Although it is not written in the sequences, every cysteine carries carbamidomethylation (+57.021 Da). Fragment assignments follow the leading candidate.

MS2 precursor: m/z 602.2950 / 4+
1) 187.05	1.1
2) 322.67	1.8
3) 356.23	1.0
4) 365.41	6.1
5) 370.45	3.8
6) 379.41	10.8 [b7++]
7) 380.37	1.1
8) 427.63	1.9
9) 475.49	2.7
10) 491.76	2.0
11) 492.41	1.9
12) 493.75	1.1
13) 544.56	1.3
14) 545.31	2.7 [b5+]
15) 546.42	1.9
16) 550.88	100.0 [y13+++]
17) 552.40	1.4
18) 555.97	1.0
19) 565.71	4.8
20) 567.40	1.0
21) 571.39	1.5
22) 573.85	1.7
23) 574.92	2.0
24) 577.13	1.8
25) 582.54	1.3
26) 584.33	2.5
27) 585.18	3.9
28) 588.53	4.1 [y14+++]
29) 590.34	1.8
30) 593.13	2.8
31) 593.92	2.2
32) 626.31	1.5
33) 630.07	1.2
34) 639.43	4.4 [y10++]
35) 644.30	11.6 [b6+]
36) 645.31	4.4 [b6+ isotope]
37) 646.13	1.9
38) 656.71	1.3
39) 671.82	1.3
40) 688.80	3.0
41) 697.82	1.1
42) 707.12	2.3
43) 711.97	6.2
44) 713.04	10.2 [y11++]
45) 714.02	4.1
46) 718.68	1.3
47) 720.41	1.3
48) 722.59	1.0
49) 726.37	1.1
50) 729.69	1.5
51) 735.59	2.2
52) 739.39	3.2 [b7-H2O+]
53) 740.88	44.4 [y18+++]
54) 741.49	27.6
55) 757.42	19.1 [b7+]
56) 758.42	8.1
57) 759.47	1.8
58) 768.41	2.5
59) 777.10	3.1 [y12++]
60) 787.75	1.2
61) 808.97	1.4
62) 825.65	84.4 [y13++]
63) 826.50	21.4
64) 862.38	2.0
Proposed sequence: DASDRVIPQFEEQWDKEVSK 0.99
Monoisotopic mass: 2405.1499 Da
Cleavages seen: 7 of 19
Residues the ladder does not order: D1-A2, S3-R5, E11-K20

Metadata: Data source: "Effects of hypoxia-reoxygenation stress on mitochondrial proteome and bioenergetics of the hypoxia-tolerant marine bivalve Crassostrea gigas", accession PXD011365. Biological source: Magallana gigas. Sample conditions: material: gill mitochondria; extract: phosphoprotein-enriched mitochondrial proteins. Peptides were produced with trypsin as the protease. MS2 resolution: low (0.5 m/z tolerance).